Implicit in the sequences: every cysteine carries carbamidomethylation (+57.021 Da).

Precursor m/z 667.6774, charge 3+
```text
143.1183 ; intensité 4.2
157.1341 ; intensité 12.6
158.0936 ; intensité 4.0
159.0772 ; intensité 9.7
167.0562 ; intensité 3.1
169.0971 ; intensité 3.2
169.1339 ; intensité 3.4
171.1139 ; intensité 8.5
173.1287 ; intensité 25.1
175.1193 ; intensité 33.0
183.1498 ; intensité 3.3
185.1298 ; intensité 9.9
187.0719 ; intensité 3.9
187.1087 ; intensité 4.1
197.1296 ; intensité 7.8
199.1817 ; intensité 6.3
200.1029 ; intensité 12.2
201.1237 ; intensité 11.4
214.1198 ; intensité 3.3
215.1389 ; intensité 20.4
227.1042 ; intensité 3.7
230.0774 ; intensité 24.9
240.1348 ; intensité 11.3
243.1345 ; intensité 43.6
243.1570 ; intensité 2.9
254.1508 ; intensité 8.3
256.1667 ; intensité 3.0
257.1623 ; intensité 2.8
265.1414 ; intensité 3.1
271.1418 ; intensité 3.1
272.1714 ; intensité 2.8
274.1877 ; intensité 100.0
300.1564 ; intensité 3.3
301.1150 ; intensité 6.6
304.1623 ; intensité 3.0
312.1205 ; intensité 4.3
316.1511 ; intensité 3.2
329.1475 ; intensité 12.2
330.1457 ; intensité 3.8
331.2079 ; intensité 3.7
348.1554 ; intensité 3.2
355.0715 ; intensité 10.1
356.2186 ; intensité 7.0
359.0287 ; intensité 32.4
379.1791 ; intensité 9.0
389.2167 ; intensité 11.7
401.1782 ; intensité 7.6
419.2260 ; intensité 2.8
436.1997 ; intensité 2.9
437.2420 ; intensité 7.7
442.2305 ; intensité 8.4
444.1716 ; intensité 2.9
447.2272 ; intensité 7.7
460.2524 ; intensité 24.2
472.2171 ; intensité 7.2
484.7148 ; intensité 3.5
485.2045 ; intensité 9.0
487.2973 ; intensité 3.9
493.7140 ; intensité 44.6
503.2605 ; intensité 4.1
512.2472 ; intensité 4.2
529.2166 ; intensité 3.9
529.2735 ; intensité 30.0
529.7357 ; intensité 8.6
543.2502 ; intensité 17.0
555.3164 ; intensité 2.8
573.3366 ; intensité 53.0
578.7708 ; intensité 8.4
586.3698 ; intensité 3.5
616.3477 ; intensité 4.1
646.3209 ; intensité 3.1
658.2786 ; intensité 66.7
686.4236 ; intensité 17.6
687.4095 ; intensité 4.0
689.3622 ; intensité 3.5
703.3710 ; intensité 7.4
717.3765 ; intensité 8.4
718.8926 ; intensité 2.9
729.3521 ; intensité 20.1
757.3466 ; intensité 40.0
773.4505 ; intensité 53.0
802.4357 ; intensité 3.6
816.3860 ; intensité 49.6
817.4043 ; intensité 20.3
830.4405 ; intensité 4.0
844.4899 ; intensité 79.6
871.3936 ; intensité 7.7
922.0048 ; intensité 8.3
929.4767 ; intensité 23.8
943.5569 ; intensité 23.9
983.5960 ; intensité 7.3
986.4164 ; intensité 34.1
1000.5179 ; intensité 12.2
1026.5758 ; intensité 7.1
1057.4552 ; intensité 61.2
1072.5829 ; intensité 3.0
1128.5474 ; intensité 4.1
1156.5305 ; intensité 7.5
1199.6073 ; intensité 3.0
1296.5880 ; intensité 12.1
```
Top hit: IELPSYVAQALSAEPQER
Reliability: 0.90
Also possible: n/a
PTMs: none | Molecular formula: C88H141N23O30 | Theoretical neutral mass: 2000.0215 Da | Mass error: -5.5 ppm | Matched intensity: 20% | Cleavages seen: 11 of 17 | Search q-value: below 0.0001 | Neutral mass: 2000.010 Da | Residues the ladder does not order: I1-E2, P4-Y6, A8-Q9, A13-E14, P15-Q16
Fragment assignments: 816.3860 y7, 243.1345 b2, 175.1193 y1, 529.2735 y4, 929.4767 y8, 215.1389 a2, 729.3521 y6, 1000.5179 y9, 703.3710 b6, 356.2186 b3, 512.2472 y4-17, 158.0936 y1-17, 802.4357 b7, 265.1414 y4(2+), 1072.5829 b10, 304.1623 y2, 1199.6073 y11
Apparently also in the isolation window: REDAADVNDAVASIIADVR (3+), giving 274.1877 y2, 389.2167 y3, 401.1782 b3, 460.2524 y4, 472.2171 b4, 543.2502 b5, 573.3366 y5, 658.2786 b6, 686.4236 y6, 757.3466 b7, 773.4505 y7, 844.4899 y8, 871.3936 b8, 943.5569 y9, 986.4164 b9, 1057.4552 b10, 1156.5305 b11

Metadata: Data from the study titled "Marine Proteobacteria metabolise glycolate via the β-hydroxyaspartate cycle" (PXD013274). This sample is of Paracoccus denitrificans PD1222 origin. Sample details: strain: PD1222; material: cells; time: mid-exponential phase; extract: SDS lysate, tryptic peptides (SP3). Proteins were proteolysed with trypsin. The experiment used Q Exactive as its mass spectrometer.